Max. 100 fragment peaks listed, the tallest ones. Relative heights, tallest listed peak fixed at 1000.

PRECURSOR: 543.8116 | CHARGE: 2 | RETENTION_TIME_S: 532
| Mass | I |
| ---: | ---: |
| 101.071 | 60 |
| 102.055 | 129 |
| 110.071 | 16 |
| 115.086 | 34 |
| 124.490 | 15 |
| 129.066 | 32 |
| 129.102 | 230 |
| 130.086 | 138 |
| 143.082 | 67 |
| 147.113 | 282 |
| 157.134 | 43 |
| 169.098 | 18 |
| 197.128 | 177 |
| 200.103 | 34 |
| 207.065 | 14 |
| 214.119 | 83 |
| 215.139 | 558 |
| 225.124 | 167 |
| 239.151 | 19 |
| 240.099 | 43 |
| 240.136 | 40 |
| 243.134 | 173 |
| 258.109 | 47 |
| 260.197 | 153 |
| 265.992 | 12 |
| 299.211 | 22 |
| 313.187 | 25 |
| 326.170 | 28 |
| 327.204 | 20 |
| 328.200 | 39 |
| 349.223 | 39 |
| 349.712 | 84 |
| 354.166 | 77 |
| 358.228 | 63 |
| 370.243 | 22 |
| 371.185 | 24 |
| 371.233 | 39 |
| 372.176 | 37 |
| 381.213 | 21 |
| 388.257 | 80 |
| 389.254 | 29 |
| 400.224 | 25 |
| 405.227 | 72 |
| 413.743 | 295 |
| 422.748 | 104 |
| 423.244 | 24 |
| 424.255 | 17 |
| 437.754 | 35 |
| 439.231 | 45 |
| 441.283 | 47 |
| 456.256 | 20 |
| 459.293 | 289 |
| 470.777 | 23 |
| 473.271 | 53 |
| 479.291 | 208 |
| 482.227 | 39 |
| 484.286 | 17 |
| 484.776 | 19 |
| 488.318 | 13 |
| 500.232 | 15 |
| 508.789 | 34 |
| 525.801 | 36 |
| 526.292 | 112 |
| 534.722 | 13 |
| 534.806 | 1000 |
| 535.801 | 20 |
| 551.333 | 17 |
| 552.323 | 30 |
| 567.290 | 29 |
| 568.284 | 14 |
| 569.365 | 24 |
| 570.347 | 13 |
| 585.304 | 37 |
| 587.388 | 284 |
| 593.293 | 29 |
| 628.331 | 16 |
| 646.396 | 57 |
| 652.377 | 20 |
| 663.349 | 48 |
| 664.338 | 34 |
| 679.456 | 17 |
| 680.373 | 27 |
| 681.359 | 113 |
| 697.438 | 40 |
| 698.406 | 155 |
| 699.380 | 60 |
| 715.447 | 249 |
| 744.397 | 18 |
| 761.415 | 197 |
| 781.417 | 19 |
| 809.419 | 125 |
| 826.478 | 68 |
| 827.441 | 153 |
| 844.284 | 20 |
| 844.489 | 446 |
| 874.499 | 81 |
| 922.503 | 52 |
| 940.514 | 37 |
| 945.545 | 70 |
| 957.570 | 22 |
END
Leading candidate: ELEQKAQIK
ID confidence: very strong, 99%
Formula: C47H83N13O16 | Theoretical neutral mass: 1085.6081 Da | Share of listed intensity explained: 70% | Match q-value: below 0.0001 | Species: Akkermansia muciniphila
Ions assigned: precursor-H2O++ at 534.806, a2 at 215.139, y7 at 844.489, y7-H2O++ at 413.743, y4 at 459.293, y5 at 587.388, y1 at 147.113, y6 at 715.447, y1-H2O at 129.102, y8++ at 479.291, b2 at 243.134, b2-H2O at 225.124, y2 at 260.197, y1-NH3 at 130.086, a1 at 102.055, b7-H2O at 809.419, b6-H2O at 681.359, y7++ at 422.748, y6-NH3++ at 349.712, y3 at 388.257, b3-H2O at 354.166, y7-H2O at 826.478, y6++ at 358.228, Q immonium at 101.071, b8-H2O at 922.503, internal-EQ at 258.109, y4-H2O at 441.283, internal-EQ-H2O at 240.099, y3-NH3 at 371.233, b4-H2O at 482.227, internal-QKA at 328.200, b3 at 372.176, b8 at 940.514, internal-AQ at 200.103, internal-AQI at 313.187, y8-NH3++ at 470.777, y3-H2O at 370.243, y8 at 957.570, internal-QKAQ at 456.256, b5 at 628.331, b4 at 500.232

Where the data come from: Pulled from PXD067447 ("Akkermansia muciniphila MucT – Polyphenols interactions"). Source organism: Akkermansia muciniphila ATCC BAA-835. Experimental condition: strain: MucT (ATCC BAA-835); material: cells; medium: basal medium; treatment: vehicle control; time: 21 h. The sample was digested using trypsin. Mass spectrometer: Orbitrap Exploris 480. Fragmentation method: HCD.